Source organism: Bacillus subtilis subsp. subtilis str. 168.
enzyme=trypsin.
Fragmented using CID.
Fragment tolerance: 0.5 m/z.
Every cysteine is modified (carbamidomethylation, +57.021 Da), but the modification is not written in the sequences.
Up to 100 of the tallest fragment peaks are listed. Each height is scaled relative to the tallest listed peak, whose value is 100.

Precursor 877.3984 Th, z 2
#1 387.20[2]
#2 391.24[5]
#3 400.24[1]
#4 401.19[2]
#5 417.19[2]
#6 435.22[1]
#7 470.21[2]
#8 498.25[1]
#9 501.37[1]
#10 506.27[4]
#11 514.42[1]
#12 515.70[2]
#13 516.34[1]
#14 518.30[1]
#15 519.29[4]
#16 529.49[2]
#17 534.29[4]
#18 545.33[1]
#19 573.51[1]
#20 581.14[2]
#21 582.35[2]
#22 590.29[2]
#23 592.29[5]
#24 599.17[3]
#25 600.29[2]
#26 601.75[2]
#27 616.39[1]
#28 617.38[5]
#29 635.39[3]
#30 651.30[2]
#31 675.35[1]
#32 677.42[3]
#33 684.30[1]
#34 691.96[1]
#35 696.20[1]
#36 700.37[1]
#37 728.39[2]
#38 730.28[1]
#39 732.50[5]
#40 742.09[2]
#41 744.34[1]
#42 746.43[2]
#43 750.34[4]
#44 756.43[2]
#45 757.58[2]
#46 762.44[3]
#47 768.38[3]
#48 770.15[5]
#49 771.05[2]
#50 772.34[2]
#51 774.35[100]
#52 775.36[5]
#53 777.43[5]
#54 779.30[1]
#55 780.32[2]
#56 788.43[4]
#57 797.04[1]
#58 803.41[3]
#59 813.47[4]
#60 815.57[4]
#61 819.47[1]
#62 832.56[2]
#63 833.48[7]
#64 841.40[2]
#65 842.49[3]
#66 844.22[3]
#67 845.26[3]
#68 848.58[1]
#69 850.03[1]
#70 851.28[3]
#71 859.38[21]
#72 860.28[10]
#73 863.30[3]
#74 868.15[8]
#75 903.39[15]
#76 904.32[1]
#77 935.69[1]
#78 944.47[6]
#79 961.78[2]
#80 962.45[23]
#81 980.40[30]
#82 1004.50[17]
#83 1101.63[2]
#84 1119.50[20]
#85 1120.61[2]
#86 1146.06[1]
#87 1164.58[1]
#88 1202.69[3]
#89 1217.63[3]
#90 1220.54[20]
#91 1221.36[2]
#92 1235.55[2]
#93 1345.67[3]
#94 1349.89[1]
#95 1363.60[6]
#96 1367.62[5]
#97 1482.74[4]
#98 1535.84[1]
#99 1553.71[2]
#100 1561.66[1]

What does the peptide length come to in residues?
16 residues long.

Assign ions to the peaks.
391.24 is y3 | 519.29 is y4 | 590.29 is y5 | 677.42 is y6 | 774.35 is y7 | 903.39 is y8 | 1004.50 is y9 | 1119.50 is y10 | 1220.54 is y11 | 1367.62 is y12 | 1482.74 is y13 | 777.43 is y14^2 | 534.29 is b5 | 635.39 is b6 | 750.34 is b7 | 851.28 is b8 | 980.40 is b9 | 1363.60 is b13 | 756.43 is y7-18 | 617.38 is b6-18 | 833.48 is b8-18 | 962.45 is b9-18 | 1217.63 is b12-18 | 1345.67 is b13-18 | 506.27 is a5 | 775.36 is y7 M+1 | 904.32 is y8 M+1 | 1120.61 is y10 M+1 | 1221.36 is y11 M+1

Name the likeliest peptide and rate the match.
  VTADFTDTEPSAQSER: 99%

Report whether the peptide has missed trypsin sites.
None were missed.

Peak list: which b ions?
b5, b6, b7, b8, b9 and b13.

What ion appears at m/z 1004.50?
m/z: 1004.50 | Ion: y9 | Description: the last 9 residues (TEPSAQSER), charge 1+

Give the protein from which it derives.
Putative methyltransferase YqeM (yqeM, P54458), residues 219 to 234.